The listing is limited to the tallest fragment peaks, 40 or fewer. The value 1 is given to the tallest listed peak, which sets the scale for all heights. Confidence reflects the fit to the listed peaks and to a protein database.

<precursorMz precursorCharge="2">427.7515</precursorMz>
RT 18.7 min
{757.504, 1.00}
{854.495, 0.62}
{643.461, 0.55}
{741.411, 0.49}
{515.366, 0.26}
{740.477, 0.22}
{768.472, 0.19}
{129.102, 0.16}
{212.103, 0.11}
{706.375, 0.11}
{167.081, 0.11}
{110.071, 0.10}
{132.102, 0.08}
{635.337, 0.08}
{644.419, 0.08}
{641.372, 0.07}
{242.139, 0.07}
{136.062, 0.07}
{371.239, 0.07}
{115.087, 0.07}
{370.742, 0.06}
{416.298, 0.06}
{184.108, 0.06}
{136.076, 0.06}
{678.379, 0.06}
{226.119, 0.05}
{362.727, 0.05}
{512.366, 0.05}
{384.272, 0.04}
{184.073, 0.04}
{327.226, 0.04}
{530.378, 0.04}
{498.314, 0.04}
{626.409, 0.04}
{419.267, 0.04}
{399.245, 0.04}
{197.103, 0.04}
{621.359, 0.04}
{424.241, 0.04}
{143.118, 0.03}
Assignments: 132.102 y1 +I, 641.372 y7, 399.245 y8^2+ +R, 197.103 b2-17, 424.241 b4-17, 706.375 b8-17, 854.495 parent
Leading candidate: GRARPGAGI (90%)
Modified residues: none
Molecular formula: C35H63N15O10
Mass error: +0.2 ppm
Matched intensity: 18%
From protein: Serine protease 53 (PRSS53, Q2L4Q9)
Neutral mass: 853.488 Da

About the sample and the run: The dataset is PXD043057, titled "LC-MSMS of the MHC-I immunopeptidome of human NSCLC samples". The analysed material came from Homo sapiens. The sample: material: lung tumor tissue; clinical group: non-small cell lung carcinoma; extract: MHC class I immunoprecipitation (W6/32), eluted peptides. The peptides went into the measurement without being digested by a protease. MS used: orbitrap.